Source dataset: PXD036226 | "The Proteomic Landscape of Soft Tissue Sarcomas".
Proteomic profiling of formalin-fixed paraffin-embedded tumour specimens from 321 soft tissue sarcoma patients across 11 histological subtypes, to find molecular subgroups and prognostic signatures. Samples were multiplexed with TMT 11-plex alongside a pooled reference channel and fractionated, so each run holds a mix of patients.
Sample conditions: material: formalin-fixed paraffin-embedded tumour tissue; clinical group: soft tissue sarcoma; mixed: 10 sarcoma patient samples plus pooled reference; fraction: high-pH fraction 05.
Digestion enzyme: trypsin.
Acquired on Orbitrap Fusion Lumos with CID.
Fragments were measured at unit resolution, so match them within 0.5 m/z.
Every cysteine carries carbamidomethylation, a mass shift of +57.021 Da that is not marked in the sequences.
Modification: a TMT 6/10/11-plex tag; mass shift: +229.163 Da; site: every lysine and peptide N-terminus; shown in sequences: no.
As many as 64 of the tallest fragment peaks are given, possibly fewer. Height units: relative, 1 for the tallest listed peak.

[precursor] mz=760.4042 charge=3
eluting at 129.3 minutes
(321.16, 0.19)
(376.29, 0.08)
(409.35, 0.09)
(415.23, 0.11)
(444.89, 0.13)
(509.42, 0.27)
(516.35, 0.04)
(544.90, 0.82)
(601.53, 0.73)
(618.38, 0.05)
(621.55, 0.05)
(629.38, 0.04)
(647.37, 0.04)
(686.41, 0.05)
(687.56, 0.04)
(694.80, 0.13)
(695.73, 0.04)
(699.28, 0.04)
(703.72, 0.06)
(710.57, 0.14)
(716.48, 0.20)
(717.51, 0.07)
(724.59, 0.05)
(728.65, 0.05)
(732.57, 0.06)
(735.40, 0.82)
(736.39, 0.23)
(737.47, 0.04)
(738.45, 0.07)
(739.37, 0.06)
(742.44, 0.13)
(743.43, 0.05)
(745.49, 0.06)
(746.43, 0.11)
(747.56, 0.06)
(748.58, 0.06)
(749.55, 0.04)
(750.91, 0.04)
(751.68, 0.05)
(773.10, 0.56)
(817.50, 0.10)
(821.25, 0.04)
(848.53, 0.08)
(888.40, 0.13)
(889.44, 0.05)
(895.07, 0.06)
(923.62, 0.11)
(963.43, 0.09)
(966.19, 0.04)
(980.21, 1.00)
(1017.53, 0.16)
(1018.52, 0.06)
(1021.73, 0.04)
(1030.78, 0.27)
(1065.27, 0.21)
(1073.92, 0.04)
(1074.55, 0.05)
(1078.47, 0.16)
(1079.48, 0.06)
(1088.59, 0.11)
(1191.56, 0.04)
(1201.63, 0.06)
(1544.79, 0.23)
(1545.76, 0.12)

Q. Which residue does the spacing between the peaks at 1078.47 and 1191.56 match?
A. For a gap of 113.09, the match is leucine or isoleucine (L/I), with residue mass 113.08.

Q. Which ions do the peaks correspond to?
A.
- b(16)^2+, 980.21
- b(8)^2+, 544.90
- y(7), 735.40
- b(9)^2+, 601.53
- b(12)^2+, 773.10
- b(17)^2+, 1030.78
- b(7)^2+, 509.42
- y(7) isotope, 736.39
- b(12), 1544.79
- b(18)-H2O^2+, 1065.27
- b(11)^2+, 716.48
- y(3), 321.16
- b(7), 1017.53
- y(10), 1078.47
- b(6), 888.40
- b(6)^2+, 444.89
- b(12) isotope, 1545.76
- b(15)^2+, 923.62
- b(4), 746.43
- b(8), 1088.59
- b(5), 817.50
- y(9), 963.43
- b(5)^2+, 409.35
- y(8), 848.53
- b(9), 1201.63
- y(10) isotope, 1079.48
- b(4) isotope, 747.56
- b(14)^2+, 895.07
- b(7) isotope, 1018.52
- b(3), 618.38
- b(6) isotope, 889.44
- b(17)-H2O^2+, 1021.73
- y(11), 1191.56

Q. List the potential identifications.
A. QFLQAAEAIDDIPFGITSN [99%]

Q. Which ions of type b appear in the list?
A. b3, b4, b5, b6, b7, b8, b9, b11, b12, b14, b15, b16 and b17.

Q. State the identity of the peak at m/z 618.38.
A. Ion b(3) is the peak at m/z 618.38: the first 3 residues (QFL), charge 1+.